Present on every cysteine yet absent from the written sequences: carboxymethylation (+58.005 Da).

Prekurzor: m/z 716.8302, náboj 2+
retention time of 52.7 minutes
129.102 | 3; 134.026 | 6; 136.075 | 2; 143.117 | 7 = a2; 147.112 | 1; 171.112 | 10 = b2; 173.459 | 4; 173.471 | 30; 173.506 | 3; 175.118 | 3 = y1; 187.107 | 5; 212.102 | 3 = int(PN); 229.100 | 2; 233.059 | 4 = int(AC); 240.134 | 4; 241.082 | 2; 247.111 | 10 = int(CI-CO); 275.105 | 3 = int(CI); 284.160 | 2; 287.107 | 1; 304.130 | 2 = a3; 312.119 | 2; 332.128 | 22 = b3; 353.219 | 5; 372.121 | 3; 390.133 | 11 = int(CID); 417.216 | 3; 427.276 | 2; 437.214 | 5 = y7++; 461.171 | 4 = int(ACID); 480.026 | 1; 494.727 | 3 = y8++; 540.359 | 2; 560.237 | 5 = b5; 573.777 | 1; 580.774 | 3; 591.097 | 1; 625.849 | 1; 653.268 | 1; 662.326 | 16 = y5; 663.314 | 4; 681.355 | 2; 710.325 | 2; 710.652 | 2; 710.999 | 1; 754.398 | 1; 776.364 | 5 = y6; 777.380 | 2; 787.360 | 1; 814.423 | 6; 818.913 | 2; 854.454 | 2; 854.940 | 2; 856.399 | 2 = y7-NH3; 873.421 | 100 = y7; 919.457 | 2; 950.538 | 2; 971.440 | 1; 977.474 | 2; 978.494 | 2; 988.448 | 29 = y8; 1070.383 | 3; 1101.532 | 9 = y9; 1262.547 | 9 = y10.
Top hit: VACIDPNPNFER [very strong, 99%]
Modifications: only the fixed ones; Formula: C61H93N17O21S; Precursor error: +0.4 ppm; Matched intensity: 67%; Neutral mass: 1431.646 Da; Residues the ladder does not order: V1-A2, P8-E11

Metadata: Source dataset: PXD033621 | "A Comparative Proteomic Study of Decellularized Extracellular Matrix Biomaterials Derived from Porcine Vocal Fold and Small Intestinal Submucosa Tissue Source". Taxonomy: Sus scrofa. Experimental condition: material: vocal fold; treatment: native (not decellularized). The digesting enzyme was trypsin. Analysis was carried out on Orbitrap Fusion.